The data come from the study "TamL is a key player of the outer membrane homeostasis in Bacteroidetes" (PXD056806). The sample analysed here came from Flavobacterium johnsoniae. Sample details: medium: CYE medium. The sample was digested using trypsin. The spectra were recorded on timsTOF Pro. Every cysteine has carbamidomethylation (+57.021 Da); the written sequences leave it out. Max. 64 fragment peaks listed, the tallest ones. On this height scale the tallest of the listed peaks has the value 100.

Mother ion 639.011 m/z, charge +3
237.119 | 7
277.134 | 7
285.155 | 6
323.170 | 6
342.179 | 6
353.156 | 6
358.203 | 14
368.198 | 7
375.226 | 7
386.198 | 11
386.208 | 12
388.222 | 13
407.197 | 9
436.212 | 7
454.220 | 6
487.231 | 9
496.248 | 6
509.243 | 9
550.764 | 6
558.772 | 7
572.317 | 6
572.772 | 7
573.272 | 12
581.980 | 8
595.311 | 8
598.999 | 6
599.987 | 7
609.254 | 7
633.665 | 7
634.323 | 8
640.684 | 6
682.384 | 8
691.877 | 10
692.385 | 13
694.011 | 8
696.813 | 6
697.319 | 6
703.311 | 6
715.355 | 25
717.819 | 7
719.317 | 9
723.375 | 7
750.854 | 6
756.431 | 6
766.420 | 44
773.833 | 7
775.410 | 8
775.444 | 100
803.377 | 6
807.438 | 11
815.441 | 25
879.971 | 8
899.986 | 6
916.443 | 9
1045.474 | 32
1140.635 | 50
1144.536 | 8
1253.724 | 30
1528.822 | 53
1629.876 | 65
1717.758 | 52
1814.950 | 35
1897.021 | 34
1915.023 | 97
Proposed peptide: VGGATFQ(deam)IPMQIRPDRK [0.60]; alternatively VGGATFQIPMQIRPDRK isolated at M+1 [0.05]; alternatively another sequence or form [0.35]
Measured neutral mass: 1914.011 Da
Peak annotations for the leading candidate: b4 (285.155), b5-H2O (368.198), b5 (386.208), y11++ (691.877), b8 (775.410), y13-NH3++ (807.438), y15++ (879.971), y9 (1140.635), y10 (1253.724), precursor (1915.023)